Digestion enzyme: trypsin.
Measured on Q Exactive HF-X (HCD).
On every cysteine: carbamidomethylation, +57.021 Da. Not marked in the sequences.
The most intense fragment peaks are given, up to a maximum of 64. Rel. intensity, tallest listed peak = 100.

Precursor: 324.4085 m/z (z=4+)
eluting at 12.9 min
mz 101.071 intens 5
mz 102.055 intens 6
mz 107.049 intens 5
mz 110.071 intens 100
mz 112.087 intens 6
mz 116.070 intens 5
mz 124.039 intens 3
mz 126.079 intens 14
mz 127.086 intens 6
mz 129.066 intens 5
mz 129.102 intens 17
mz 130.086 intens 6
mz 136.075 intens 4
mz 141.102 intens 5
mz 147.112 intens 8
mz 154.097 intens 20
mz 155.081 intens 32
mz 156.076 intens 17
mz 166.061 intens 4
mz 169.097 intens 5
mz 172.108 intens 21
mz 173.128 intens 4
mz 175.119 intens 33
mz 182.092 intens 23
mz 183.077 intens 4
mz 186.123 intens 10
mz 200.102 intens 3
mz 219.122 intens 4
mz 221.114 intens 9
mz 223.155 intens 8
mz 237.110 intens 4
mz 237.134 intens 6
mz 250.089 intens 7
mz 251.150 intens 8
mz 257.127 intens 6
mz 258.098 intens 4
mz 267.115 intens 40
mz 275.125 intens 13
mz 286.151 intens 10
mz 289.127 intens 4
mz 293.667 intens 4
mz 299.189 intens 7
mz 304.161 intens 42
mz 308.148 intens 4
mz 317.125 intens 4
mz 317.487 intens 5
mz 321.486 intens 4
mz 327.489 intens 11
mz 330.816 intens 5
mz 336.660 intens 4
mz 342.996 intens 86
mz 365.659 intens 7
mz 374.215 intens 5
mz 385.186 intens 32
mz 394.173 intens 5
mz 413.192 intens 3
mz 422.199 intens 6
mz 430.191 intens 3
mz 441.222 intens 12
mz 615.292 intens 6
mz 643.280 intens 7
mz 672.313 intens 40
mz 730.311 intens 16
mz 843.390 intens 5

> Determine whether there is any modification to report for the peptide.
No, none.

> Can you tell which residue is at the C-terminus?
Arginine, R.

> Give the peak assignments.
175.12,y1 +R
304.16,y2 +E
441.22,y3 +H
221.11,y3^2
643.28,y5 +SD
730.31,y6 +S
365.66,y6^2
843.39,y7 +L
422.20,y7^2
327.49,y8^3 +H
286.15,y2-H2O
413.19,y7-H2O^2
102.06,immonium E
110.07,immonium H
112.09,immonium R-NH3

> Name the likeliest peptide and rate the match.
TNVHLSSDHER - 0.99

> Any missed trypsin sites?
It has none.